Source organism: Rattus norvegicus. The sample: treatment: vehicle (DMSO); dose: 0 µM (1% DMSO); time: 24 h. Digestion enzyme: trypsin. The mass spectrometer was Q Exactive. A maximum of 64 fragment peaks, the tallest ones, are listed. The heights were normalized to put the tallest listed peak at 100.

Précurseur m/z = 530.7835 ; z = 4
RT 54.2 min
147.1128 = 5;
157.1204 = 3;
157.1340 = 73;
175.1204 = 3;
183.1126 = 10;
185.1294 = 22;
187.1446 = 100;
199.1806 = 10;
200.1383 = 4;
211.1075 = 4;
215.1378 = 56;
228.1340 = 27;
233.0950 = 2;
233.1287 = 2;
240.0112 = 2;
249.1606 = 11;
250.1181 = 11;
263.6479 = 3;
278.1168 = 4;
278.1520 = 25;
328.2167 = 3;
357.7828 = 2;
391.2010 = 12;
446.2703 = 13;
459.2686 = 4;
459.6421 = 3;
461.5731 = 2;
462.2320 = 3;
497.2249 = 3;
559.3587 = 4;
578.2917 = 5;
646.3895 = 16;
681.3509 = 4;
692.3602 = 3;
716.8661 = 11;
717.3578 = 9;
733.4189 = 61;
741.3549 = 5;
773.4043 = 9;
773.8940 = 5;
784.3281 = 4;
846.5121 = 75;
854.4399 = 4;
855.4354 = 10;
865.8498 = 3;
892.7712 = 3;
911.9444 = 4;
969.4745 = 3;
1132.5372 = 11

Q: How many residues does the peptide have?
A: Its length is 18 residues.

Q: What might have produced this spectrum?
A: AILNYIATKYDLYGKDMK (0.99)

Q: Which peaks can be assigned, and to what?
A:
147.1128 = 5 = y1;
157.1204 = 3 = unassigned;
157.1340 = 73 = a2;
175.1204 = 3 = unassigned;
183.1126 = 10 = unassigned;
185.1294 = 22 = b2;
187.1446 = 100 = unassigned;
199.1806 = 10 = unassigned;
200.1383 = 4 = unassigned;
211.1075 = 4 = unassigned;
215.1378 = 56 = unassigned;
228.1340 = 27 = unassigned;
233.0950 = 2 = unassigned;
233.1287 = 2 = unassigned;
240.0112 = 2 = unassigned;
249.1606 = 11 = unassigned;
250.1181 = 11 = unassigned;
263.6479 = 3 = unassigned;
278.1168 = 4 = unassigned;
278.1520 = 25 = y2;
328.2167 = 3 = unassigned;
357.7828 = 2 = unassigned;
391.2010 = 12 = internal LNY;
446.2703 = 13 = unassigned;
459.2686 = 4 = unassigned;
459.6421 = 3 = unassigned;
461.5731 = 2 = unassigned;
462.2320 = 3 = internal NYIA;
497.2249 = 3 = unassigned;
559.3587 = 4 = unassigned;
578.2917 = 5 = y5;
646.3895 = 16 = unassigned;
681.3509 = 4 = y11++;
692.3602 = 3 = unassigned;
716.8661 = 11 = y12++;
717.3578 = 9 = unassigned;
733.4189 = 61 = unassigned;
741.3549 = 5 = y6;
773.4043 = 9 = y13++;
773.8940 = 5 = unassigned;
784.3281 = 4 = unassigned;
846.5121 = 75 = unassigned;
854.4399 = 4 = y7;
855.4354 = 10 = unassigned;
865.8498 = 3 = unassigned;
892.7712 = 3 = unassigned;
911.9444 = 4 = y15++;
969.4745 = 3 = y8;
1132.5372 = 11 = y9
Another precursor seems to contribute: TLLSSLGITR, 2+, precursor 530.82. Ions: 175.1204 y1, 215.1378 b2, 446.2703 y4, 559.3587 y5, 646.3895 y6, 733.4189 y7